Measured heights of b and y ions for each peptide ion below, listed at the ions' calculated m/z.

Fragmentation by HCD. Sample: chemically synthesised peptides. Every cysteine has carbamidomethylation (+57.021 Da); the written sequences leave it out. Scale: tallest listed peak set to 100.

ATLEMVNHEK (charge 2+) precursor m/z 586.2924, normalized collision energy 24
147.1128:12 [y1] 173.0921:26 [b2] 276.1554:12 [y2] 413.2143:12 [y3] 415.2187:21 [b4]
443.7080:5 [y7 2+] 500.2500:100 [y8 2+] 527.2573:33 [y4] 546.2592:12 [b5] 550.7739:36 [y9 2+]
626.3256:37 [y5] 757.3661:65 [y6] 886.4088:90 [y7] 896.4294:5 [b8] 999.4928:46 [y8]
1025.4720:7 [b9]

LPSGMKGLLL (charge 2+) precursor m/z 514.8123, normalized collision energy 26
132.1019:8 [y1] 211.1441:9 [b2] 245.1860:6 [y2] 298.1761:2 [b3] 307.6702:1 [b6 2+]
336.1809:1 [b7 2+] 355.1976:1 [b4] 392.7229:9 [b8 2+] 409.7439:1 [y8 2+] 415.2915:1 [y4]
449.2650:15 [b9 2+] 458.2702:100 [y9 2+] 486.2381:2 [b5] 543.3865:1 [y5] 614.3331:1 [b6]
671.3545:3 [b7] 674.4269:1 [y6] 731.4484:4 [y7] 784.4386:12 [b8] 818.4804:21 [y8]
897.5226:9 [b9] 915.5332:10 [y9]

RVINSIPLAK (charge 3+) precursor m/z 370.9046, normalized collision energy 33
147.1128:81 [y1] 214.6470:16 [y4 2+] 218.1499:82 [y2] 256.1768:23 [b2] 331.2340:23 [y3]
369.2609:37 [b3] 428.2867:93 [y4] 483.3038:55 [b4] 570.3358:100 [b5] 628.4028:48 [y6]

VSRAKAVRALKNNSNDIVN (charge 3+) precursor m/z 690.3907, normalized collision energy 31
133.0608:33 [y1] 232.1292:28 [y2] 434.7774:4 [b8 2+] 526.8380:5 [b10 2+] 590.8855:6 [b11 2+]
647.9069:6 [b12 2+] 704.9284:9 [b13 2+] 748.4444:4 [b14 2+] 805.4659:11 [b15 2+] 862.9794:100 [b16 2+]
863.9816:46 [y16 2+] 919.5214:52 [b17 2+] 969.0556:15 [b18 2+]